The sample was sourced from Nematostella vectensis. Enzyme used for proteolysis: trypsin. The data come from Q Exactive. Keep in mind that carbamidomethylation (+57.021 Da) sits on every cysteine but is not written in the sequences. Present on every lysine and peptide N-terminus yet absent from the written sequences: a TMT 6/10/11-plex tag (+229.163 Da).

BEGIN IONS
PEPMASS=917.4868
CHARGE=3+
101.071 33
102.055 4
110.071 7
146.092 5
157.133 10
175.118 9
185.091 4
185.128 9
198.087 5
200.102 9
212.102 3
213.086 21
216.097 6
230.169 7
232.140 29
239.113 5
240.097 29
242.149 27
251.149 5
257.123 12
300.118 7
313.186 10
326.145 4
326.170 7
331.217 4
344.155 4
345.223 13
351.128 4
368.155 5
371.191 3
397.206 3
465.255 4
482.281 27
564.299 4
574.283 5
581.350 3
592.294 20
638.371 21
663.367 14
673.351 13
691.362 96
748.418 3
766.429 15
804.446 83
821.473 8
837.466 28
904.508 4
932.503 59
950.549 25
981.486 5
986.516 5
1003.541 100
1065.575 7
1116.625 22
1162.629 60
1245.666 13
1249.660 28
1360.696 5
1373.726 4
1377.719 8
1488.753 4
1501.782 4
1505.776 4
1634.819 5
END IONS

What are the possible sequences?
1. TCTVLQAIEQQSPDIAQGVHIGR, probability 99%

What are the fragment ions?
Imm-Q at 101.071; Imm-E at 102.055; Imm-H at 110.071; int. AI-CO at 157.133; y1+ at 175.118; int. SP at 185.091; int. AI at 185.128; int. QS-H2O at 198.087; int. QA at 200.102; int. PD at 213.086; int. QS at 216.097; cleaved tag at 230.169; y2+ at 232.140; int. LQ at 242.149; int. HI at 251.149; int. QQ at 257.123; int. SPD at 300.118; int. LQA at 313.186; int. QQS-H2O at 326.145; int. PDI at 326.170; b1+ at 331.217; int. QQS at 344.155; y3+ at 345.223; int. IEQ at 371.191; int. PDIA at 397.206; y4-NH3+ at 465.255; y4+ at 482.281; a3+ at 564.299; b3-H2O+ at 574.283; y5+ at 581.350; b3+ at 592.294; y6+ at 638.371; a4+ at 663.367; b4-H2O+ at 673.351; b4+ at 691.362; y7+ at 766.429; b5+ at 804.446; y8+ at 837.466; a6+ at 904.508; b6+ at 932.503; y9+ at 950.549; b7-NH3+ at 986.516; b7+ at 1003.541; y10+ at 1065.575; b8+ at 1116.625; y11+ at 1162.629; b9+ at 1245.666; y12+ at 1249.660; y13-NH3+ at 1360.696; b10+ at 1373.726; y13+ at 1377.719; y14-NH3+ at 1488.753; b11+ at 1501.782; y14+ at 1505.776; y15+ at 1634.819

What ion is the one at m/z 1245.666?
Assignment for m/z 1245.666: b9+, i.e. the first 9 residues (TCTVLQAIE), charge 1+.

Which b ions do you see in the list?
b1, b3, b4, b5, b6, b7, b8, b9, b10 and b11.

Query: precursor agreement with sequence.
m/z calculated: 917.4867. Resulting error: +0.1 ppm.

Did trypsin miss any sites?
There are none.